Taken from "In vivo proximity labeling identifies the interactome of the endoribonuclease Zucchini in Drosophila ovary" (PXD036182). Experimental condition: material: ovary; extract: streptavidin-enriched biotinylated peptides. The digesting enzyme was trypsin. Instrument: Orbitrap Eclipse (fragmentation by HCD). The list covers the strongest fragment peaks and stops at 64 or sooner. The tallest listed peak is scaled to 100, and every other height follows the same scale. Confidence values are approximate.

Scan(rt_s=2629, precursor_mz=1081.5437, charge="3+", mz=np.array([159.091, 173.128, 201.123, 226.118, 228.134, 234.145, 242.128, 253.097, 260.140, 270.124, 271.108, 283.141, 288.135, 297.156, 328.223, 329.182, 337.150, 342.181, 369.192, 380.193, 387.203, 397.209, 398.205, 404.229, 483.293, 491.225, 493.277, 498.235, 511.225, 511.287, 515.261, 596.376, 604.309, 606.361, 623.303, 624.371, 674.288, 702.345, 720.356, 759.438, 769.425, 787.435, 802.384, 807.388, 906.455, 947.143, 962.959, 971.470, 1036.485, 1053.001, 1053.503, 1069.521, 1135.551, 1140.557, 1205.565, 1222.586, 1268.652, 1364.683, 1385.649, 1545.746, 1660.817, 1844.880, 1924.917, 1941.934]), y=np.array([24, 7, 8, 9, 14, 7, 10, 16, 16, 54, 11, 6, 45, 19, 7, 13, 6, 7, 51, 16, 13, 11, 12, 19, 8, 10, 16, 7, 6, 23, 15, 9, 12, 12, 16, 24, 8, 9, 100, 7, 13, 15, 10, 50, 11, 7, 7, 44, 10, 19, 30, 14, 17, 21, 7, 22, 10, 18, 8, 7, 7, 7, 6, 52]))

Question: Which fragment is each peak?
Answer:
m/z 234.145: y2 +SK
m/z 397.209: y3 +Y
m/z 623.303: y5 +PE
m/z 720.356: y6 +P
m/z 807.388: y7 +S
m/z 906.455: y8 +V
m/z 1069.521: y9 +Y
m/z 1140.557: y10 +A
m/z 1268.652: y11 +K
m/z 1545.746: y13 +NY
m/z 1844.880: y16 +GQN
m/z 1941.934: y17 +P
m/z 971.470: y17^2+
m/z 1053.001: y18^2+ +Y
m/z 1364.683: y25^2+
m/z 288.135: b2 +WT
m/z 387.203: b3 +V
m/z 515.261: b4 +Q
m/z 702.345: y6-H2O
m/z 1924.917: y17-NH3
m/z 962.959: y17-NH3^2+
m/z 270.124: b2-H2O
m/z 369.192: b3-H2O
m/z 498.235: b4-NH3
m/z 260.140: a2
m/z 173.128: internal TV-CO
m/z 201.123: internal TV
m/z 226.118: internal QP
m/z 228.134: internal VQ
m/z 283.141: internal PGQ
m/z 297.156: internal QPA
m/z 328.223: internal TLL
m/z 329.182: internal TVQ
m/z 398.205: internal PAGAT
m/z 511.225: internal PGQNN
m/z 511.287: internal PAGATL
m/z 674.288: internal PGQNNY
m/z 159.091: immonium W
m/z 1053.503: y18^2+ M+1

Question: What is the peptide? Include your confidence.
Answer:
  WTVQPAGATLLYPGQNNYKAYVSPPEYSK, 99%

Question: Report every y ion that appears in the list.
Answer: y2, y3, y5, y6, y7, y8, y9, y10, y11, y13, y16, y17, y18 and y25.

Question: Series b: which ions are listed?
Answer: b2, b3 and b4.

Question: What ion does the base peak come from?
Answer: The signal at m/z 720.356 corresponds to y6, namely the last 6 residues (PPEYSK), charge 1+.